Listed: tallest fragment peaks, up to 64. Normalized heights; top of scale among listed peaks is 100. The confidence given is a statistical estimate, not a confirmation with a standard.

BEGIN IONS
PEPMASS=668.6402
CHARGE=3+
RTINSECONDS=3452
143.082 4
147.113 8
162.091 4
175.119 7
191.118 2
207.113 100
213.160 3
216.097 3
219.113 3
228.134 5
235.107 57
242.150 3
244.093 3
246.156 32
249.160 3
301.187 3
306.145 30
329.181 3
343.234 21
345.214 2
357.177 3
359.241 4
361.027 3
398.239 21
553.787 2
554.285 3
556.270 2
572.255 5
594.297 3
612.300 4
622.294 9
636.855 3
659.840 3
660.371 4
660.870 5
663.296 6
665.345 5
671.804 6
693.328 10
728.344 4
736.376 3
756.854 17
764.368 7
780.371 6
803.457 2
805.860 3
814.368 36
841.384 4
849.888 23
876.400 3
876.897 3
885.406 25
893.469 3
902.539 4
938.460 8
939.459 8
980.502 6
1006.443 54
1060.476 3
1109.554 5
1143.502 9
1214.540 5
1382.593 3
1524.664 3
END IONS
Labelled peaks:
a2: 207.113
b2: 235.107
y10: 1006.443
y16++: 814.368
y2: 246.156
b3: 306.145
y18++: 885.406
y17++: 849.888
y15++: 756.854
y11: 1143.502
y1: 175.119
y13++: 671.804
y13-NH3++: 663.296
y11++: 572.255
y12: 1214.540
internal-AA: 143.082
y14++: 728.344
y4-NH3++: 216.097
internal-AN[Deamidated]GI: 357.177
y18-NH3++: 876.897
internal-IQ: 242.150
internal-FA: 219.113
y18-H2O++: 876.400
y16-NH3++: 805.860
internal-AN[Deamidated]G: 244.093
internal-FA-CO: 191.118
Candidate sequences:
- SFAAN[Deamidated]GIQAHPESSTGSDAR (firm)
Modified residues: deamidation on N5 | Elemental formula: C82H126N26O33 | Explained intensity: 69% | Backbone bonds with an ion: 11 of 19 | Protein match: Deoxynucleotidyltransferase terminal-interacting protein 2 (DNTTIP2, Q5QJE6) | Residues: 25-44 | Taxon: Homo sapiens | Neutral mass: 2002.899 Da

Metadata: Species listed for the study: Homo sapiens and Mus musculus. The protease here was trypsin. Spectra were acquired on Q Exactive.